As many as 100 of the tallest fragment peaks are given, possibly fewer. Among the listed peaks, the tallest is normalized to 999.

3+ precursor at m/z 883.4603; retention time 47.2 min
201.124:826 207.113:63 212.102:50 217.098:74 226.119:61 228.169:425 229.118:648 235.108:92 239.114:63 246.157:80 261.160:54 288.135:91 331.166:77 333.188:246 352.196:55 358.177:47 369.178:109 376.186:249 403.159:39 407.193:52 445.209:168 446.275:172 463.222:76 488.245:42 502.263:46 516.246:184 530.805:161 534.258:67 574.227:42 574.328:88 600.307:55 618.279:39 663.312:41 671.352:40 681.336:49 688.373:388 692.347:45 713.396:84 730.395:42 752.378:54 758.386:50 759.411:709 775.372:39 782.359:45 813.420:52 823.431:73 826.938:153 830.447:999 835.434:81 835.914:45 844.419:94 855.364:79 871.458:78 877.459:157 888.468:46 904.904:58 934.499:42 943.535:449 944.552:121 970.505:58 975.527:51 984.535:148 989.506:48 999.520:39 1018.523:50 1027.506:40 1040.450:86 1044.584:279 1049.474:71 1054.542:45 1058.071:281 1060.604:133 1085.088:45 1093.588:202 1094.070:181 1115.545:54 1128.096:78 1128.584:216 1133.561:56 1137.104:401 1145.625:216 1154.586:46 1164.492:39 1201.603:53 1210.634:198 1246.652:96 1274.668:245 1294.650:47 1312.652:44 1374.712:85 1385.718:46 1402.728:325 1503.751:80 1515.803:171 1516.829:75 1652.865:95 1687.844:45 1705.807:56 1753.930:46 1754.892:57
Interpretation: DLFSAFTITHLQETTLAANQLSAR
Certainty: very strong, 99%
Monoisotopic mass: 2647.3606 Da
Matched intensity: 75%
Bond coverage: 21 of 23
Protein match: Alpha-mannosidase (MAN2B1, A0A3Q2L4I6)
Neutral mass: 2647.359 Da
Stretches of unproven order: D1-L2, A23-R24
What each peak is: 201.124 = a2; 207.113 = FS-CO internal; 217.098 = FS-H2O internal; 229.118 = b2; 235.108 = FS internal; 239.114 = TH internal; 246.157 = y2; 261.160 = LF internal; 333.188 = y3; 352.196 = ITH internal; 358.177 = b3-H2O; 376.186 = b3; 407.193 = SAFT internal; 445.209 = b4-H2O; 446.275 = y4; 463.222 = b4; 516.246 = b5-H2O; 534.258 = b5; 574.328 = y5; 663.312 = b6-H2O; 671.352 = y6-NH3; 681.336 = b6; 688.373 = y6; 752.378 = b13 2+; 759.411 = y7; 782.359 = b7; 813.420 = y8-NH3; 826.938 = y15 2+; 830.447 = y8; 844.419 = b15-H2O 2+; 877.459 = y16 2+; 943.535 = y9; 975.527 = y18-H2O 2+; 984.535 = y18 2+; 1044.584 = y10; 1058.071 = y19 2+; 1085.088 = y20-NH3 2+; 1093.588 = y20 2+; 1115.545 = b10-H2O; 1128.096 = y21-H2O 2+; 1128.584 = y11-NH3; 1133.561 = b10; 1137.104 = y21 2+; 1145.625 = y11; 1210.634 = y22 2+; 1246.652 = b11; 1274.668 = y12; 1374.712 = b12; 1385.718 = y13-NH3; 1402.728 = y13; 1503.751 = b13; 1515.803 = y14; 1652.865 = y15; 1687.844 = b15-H2O; 1753.930 = y16

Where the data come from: Source species: Equus caballus. Experimental condition: material: seminal plasma. The protease used was trypsin. The measurements used Q Exactive HF as the mass spectrometer and HCD for fragmentation.